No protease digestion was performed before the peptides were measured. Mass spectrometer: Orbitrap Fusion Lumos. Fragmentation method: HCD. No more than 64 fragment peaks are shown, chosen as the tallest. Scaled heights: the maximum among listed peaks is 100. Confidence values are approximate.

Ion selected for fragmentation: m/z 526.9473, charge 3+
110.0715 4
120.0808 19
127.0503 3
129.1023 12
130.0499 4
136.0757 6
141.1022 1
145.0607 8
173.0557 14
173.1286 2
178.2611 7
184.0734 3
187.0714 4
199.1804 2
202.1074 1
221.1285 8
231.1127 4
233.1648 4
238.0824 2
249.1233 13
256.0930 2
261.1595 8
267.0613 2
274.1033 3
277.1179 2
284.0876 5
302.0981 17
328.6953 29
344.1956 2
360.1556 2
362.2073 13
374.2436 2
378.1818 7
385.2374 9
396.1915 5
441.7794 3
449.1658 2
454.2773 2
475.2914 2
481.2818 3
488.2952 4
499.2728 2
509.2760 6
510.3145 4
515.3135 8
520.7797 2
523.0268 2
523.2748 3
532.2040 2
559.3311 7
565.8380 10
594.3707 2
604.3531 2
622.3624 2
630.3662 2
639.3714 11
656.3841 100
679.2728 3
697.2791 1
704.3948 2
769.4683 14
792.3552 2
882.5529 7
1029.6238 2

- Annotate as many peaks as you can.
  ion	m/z
y6+	656.3841
y6++	328.6953
F immonium	120.0808
b3+	302.0981
y7+	769.4683
b2+	173.0557
internal FT	249.1233
internal TFL	362.2073
y11++	639.3714
y10++	565.8380
y7++	385.2374
internal FL	261.1595
y9++	515.3135
a2+	145.0607
internal FT-CO	221.1285
internal FTF-H2O	378.1818
y5+	559.3311
y8+	882.5529
internal FTFL	509.2760
internal FTF	396.1915
b3-H2O+	284.0876
internal PAGRK	510.3145
internal FT-H2O	231.1127
y1-NH3+	130.0499
internal GE	187.0714
y4+	488.2952
internal FL-CO	233.1648
y8++	441.7794
b6-H2O+	679.2728
a3+	274.1033
b5-H2O+	532.2040
internal TFLL	475.2914
y9+	1029.6238
b7-H2O+	792.3552
b4+	449.1658
internal EF	277.1179
internal TFL-H2O	344.1956
y11-H2O++	630.3662
internal FLL	374.2436
b6+	697.2791

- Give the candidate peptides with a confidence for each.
  DGEFTFLLPAGRKQ, confident

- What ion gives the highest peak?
  The peak at m/z 656.3841 is y6+: the last 6 residues (PAGRKQ), charge 1+.

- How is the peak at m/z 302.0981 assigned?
  m/z 302.0981, ion b3+, the first 3 residues (DGE), charge 1+.

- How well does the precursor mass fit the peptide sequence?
  The deviation from the calculated m/z of 526.9473 is -0.1 ppm.

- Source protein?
  Transmembrane emp24 domain-containing protein 1 (TMED1, Q13445), residues 31 to 44.